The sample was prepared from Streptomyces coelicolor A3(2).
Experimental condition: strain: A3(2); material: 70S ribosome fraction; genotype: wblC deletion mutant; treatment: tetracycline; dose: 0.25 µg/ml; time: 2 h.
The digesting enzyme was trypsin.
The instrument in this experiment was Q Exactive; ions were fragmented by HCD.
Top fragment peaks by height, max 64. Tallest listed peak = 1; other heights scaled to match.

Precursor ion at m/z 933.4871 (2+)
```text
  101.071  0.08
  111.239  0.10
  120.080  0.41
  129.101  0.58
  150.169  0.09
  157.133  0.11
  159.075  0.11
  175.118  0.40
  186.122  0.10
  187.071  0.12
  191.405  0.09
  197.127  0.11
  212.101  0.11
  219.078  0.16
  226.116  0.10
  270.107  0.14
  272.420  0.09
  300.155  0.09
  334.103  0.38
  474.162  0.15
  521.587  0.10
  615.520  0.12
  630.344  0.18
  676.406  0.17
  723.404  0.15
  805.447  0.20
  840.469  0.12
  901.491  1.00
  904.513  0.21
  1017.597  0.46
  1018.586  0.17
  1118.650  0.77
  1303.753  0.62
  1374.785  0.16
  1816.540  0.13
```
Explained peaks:
ion	m/z
y1	175.118
y6	676.406
y7	805.447
y8	904.513
y9	1017.597
y10	1118.650
y12	1303.753
y13	1374.785
y16^2+	840.469
b2	187.071
b3	334.103
b3-CH4SO	270.107
b5-H2O	474.162
a2	159.075
internal GK	186.122
internal AM(ox)	219.078
Imm-F	120.080
Possible identities:
- DAM(ox)ASAGKTLVELFGLAR: very high, 99%
Theoretical neutral mass: 1864.9717 Da
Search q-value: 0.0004
Measured neutral mass: 1864.960 Da